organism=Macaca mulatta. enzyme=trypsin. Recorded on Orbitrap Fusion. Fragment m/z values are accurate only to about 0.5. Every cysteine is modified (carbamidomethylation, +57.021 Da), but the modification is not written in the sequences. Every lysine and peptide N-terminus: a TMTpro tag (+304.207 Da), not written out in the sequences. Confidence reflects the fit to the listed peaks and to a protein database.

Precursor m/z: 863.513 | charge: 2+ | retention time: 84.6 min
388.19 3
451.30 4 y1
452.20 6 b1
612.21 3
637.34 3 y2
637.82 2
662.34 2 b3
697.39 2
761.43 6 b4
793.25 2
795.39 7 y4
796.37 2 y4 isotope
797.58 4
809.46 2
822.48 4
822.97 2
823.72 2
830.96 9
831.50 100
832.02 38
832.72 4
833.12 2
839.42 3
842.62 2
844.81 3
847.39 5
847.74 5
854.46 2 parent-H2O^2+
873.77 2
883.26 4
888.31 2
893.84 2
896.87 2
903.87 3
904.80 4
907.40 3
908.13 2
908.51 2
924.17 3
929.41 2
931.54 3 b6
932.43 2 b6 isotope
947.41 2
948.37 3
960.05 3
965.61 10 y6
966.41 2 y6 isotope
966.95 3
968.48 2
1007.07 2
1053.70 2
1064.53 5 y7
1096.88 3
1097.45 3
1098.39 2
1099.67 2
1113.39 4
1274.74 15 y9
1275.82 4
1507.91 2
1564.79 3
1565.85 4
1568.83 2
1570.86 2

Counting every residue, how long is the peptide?
Residues: 10.

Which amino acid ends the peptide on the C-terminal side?
K (lysine).

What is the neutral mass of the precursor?
It comes to 1725.011 Da, via (m/z − 1.00728) × 2.

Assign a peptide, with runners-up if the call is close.
M(+15.99)PIVGLGTWK
Match confidence: very strong, 99%